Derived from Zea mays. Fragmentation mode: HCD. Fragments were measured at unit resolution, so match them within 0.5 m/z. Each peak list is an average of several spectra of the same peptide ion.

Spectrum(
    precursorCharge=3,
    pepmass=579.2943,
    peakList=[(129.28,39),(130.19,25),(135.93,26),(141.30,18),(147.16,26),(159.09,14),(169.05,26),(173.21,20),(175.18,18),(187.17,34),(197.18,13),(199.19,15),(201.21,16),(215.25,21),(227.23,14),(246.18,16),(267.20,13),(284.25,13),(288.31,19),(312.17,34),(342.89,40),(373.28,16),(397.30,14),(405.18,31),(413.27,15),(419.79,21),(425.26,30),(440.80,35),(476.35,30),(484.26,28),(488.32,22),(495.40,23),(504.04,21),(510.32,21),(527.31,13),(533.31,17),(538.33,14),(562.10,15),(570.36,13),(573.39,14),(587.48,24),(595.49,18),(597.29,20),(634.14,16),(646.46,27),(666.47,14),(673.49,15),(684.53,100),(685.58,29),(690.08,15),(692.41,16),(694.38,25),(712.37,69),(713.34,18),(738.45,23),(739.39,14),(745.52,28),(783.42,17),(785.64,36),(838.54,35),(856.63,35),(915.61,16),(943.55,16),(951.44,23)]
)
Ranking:
1. GC[Carbamidomethyl]HELDPAATPVDLLK	confident, 99%
Modifications: carbamidomethylation on C2
Share of listed intensity explained: 49%
Backbone bonds with an ion: 11 of 15
Fragment annotation: 147.16 = y1; 373.28 = y3; 187.17 = y3^2+; 488.32 = y4; 587.48 = y5; 684.53 = y6; 342.89 = y6^2+; 785.64 = y7; 856.63 = y8; 484.26 = b4; 597.29 = b5; 712.37 = b6; 405.18 = b7^2+; 440.80 = b8^2+; 951.44 = b9; 476.35 = b9^2+; 129.28 = y1-H2O; 666.47 = y6-H2O; 694.38 = b6-H2O; 673.49 = b13-H2O^2+; 570.36 = y11^2+ or y5-NH3; 573.39 = precursor-H2O^3+; 685.58 = y6 isotope; 713.34 = b6 isotope